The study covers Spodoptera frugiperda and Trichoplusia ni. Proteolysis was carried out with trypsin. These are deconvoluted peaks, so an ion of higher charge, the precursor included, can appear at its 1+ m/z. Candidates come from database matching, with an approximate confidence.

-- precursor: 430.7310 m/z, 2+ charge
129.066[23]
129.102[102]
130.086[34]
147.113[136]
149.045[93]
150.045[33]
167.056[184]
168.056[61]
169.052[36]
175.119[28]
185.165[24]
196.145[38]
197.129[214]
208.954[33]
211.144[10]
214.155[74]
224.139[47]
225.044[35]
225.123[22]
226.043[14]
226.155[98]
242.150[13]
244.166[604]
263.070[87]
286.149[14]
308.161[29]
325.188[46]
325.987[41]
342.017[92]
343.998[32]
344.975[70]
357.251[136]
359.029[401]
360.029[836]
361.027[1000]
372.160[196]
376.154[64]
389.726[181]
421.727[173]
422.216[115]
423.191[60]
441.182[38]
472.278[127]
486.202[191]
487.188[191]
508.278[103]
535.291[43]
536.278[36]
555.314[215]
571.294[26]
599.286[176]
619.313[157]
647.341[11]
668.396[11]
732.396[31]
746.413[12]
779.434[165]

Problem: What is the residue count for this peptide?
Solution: Residues: 7.

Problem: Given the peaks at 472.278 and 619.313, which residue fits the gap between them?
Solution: The distance between the peaks is 147.035, which fits the residue mass of methionine (M) with oxidation, 147.035.

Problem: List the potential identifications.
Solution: QLM(ox)DLPK
Reliability: 99%
Runners-up: nothing close

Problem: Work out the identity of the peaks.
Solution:
- 147.11: y1
- 244.17: y2
- 357.25: y3
- 472.28: y4
- 619.31: y5
- 732.40: y6
- 242.15: b2
- 129.10: y1-H2O
- 130.09: y1-NH3
- 226.16: y2-H2O
- 555.31: y5-CH4SO
- 668.40: y6-CH4SO
- 224.14: b2-H2O
- 225.12: b2-NH3
- 325.19: b3-CH4SO
- 372.16: b3-NH3
- 486.20: b4-H2O
- 487.19: b4-NH3
- 599.29: b5-H2O
- 214.16: a2
- 421.73: parent-H2O^2
- 422.22: parent-NH3^2
- 376.15: int LM(ox)D

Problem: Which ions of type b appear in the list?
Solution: b2.